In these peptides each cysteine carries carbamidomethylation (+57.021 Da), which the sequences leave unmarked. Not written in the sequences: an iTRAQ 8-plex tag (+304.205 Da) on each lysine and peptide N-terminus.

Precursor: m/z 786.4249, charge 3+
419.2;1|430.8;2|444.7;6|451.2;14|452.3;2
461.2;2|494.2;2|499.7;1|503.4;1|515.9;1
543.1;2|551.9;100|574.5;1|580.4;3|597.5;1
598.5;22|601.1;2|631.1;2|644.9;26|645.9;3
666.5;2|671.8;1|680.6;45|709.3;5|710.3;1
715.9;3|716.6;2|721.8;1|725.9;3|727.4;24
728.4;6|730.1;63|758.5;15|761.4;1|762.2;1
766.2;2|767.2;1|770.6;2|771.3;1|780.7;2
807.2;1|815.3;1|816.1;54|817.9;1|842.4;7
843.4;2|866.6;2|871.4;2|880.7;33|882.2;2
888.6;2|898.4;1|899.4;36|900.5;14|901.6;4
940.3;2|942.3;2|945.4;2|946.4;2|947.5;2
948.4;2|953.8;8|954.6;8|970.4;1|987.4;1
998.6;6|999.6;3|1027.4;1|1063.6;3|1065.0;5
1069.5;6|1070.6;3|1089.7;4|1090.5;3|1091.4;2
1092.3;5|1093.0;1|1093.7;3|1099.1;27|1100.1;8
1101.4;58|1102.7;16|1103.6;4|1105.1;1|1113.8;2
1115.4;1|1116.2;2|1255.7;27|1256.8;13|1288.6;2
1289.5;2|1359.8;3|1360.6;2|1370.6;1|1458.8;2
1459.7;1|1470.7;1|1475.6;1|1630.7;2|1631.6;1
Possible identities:
1. RIGQEVDGEAVGDEFK	99%
Mods: only the fixed ones; Molecular formula: C88[13C]14H165N27[15N]2O34; Calculated mass: 2356.2484 Da; Matched intensity: 72%; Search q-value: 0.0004; Species: Saccharomyces cerevisiae; Precursor neutral mass: 2356.253 Da; Stretches of unproven order: R1-E5, G8-E9
Ion assignments: 444.7 (b5^2+), 451.2 (y1), 452.3 (y1 13C), 494.2 (b6^2+), 551.9 (b7^2+), 598.5 (y2), 644.9 (b9^2+), 680.6 (b10^2+), 709.3 (y3-H2O), 710.3 (y3-H2O 13C), 727.4 (y3), 728.4 (y3 13C), 730.1 (b11^2+), 758.5 (b12^2+), 780.7 (p-H2O^3+), 816.1 (b13^2+), 842.4 (y4), 843.4 (y4 13C), 880.7 (b14^2+), 899.4 (y5), 900.5 (y5 13C), 953.8 (b15^2+), 998.6 (y6), 999.6 (y6 13C), 1069.5 (y7), 1070.6 (y7 13C), 1102.7 (b7), 1103.6 (b7 13C), 1255.7 (y9), 1256.8 (y9 13C), 1359.8 (b10), 1360.6 (b10 13C)

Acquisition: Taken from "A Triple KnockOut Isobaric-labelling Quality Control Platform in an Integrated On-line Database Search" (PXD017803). Species sampled: Saccharomyces cerevisiae. The proteins underwent trypsin digestion. Fragmentation | CID. Fragment m/z values are accurate only to about 0.5.